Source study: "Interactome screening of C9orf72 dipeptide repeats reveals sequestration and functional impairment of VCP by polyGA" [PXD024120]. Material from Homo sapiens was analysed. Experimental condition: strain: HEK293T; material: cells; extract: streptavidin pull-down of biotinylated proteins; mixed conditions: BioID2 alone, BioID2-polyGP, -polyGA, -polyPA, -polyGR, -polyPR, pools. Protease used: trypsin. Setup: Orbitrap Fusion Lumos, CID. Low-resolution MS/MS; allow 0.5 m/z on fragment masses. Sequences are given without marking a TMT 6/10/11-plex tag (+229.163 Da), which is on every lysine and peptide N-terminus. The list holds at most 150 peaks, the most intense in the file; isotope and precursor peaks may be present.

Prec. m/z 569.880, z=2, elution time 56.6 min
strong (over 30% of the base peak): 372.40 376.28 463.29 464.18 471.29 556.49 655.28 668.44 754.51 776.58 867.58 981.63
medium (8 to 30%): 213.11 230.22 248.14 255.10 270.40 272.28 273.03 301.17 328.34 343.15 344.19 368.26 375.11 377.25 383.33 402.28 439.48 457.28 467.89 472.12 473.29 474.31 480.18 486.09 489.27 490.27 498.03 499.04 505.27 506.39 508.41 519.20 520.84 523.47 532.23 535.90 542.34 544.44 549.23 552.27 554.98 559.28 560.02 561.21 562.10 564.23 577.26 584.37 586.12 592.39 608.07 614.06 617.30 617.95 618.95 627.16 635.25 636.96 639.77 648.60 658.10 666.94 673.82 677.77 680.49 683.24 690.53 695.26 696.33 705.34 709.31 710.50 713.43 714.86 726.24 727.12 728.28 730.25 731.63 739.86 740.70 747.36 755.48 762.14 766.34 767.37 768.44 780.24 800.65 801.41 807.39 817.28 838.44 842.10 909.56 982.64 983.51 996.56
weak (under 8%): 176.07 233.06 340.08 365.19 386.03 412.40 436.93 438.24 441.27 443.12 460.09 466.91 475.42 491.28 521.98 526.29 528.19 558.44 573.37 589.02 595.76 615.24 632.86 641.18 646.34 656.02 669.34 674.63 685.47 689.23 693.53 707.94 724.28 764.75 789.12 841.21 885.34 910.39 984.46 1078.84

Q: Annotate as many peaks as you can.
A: 272.28 -> y2 +PR, 668.44 -> y6, 767.37 -> y7 +V, 838.44 -> y8 +A, 301.17 -> b1 +A, 372.40 -> b2 +A, 471.29 -> b3 +V, 584.37 -> b4 +L, 655.28 -> b5 +A, 754.51 -> b6 +V, 867.58 -> b7 +L, 344.19 -> a2, 472.12 -> b3 isotope, 669.34 -> y6 isotope, 755.48 -> b6 isotope

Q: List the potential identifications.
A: AAVLAVLPR
P(correct): 99%

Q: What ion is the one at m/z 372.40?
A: The peak at m/z 372.40 is b2: the first 2 residues (AA), charge 1+.